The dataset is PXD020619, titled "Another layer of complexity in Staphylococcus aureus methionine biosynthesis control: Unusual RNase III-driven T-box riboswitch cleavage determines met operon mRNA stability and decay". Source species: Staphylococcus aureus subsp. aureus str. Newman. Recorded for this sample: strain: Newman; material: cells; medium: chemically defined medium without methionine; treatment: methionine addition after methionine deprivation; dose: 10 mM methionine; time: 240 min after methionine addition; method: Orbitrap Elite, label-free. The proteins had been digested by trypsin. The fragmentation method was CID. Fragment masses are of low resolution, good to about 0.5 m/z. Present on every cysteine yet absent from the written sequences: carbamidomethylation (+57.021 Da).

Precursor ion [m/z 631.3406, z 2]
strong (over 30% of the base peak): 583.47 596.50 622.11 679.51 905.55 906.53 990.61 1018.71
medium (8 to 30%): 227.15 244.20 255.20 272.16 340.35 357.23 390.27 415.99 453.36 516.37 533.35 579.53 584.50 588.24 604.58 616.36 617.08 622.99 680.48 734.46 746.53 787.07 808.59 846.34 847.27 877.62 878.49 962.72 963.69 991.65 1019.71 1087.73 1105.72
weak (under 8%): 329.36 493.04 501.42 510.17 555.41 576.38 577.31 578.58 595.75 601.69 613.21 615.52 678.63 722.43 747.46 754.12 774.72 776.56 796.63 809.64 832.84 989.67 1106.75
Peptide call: SRLPEYMIPR [0.99]
Mods: none; Calculated monoisotopic mass: 1260.6649 Da; Precursor mass error: +1.4 ppm; Matched intensity: 66%; Bond coverage: 9 of 9; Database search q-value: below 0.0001; Protein match: D-alanine--D-alanyl carrier protein ligase (dltA, A6QFE3); Taxon: Staphylococcus aureus
Ions assigned: {"b2-NH3": 227.15, "b2": 244.20, "y2-NH3": 255.20, "y2": 272.16, "a3": 329.36, "b3-NH3": 340.35, "b3": 357.23, "y7++": 453.36, "y4": 516.37, "a5": 555.41, "b5": 583.47, "b5 isotope": 584.50, "y9++": 588.24, "p-H2O++": 622.11, "y5": 679.51, "y5 isotope": 680.48, "b6": 746.53, "y6": 808.59, "y6 isotope": 809.64, "b7": 877.62, "b7 isotope": 878.49, "y7": 905.55, "y7 isotope": 906.53, "b8": 990.61, "b8 isotope": 991.65, "y8": 1018.71, "y8 isotope": 1019.71, "b9": 1087.73}